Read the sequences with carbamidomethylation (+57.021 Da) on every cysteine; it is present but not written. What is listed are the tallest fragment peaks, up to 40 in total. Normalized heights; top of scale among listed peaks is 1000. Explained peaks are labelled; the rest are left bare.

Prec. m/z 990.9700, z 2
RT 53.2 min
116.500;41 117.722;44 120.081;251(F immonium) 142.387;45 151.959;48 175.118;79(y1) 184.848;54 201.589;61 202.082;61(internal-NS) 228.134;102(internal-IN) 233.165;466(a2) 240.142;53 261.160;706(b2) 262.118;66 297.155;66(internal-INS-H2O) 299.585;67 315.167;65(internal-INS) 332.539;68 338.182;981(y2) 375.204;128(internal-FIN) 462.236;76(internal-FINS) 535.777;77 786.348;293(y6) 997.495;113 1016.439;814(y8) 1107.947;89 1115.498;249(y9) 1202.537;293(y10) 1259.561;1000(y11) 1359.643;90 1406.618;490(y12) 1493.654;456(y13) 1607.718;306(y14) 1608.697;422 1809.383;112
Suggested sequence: IFINSFGSVTETTMDYR
P(correct): 0.99
Not ruled out: none
Modified residues: none; Chemical formula: C88H133N21O29S; Calculated monoisotopic mass: 1979.9299 Da; Precursor mass error: -2.2 ppm; Share of listed intensity explained: 83%; Bonds covered: 11 of 16; From protein: Glycine receptor subunit alpha-2 (GLRA2, P23416); Location: 77-93; Taxon: Homo sapiens; Residues whose order the peaks leave open: I1-F2, T10-E11, T12-D15

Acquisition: The biological source of the sample is Homo sapiens. Fragmentation by HCD.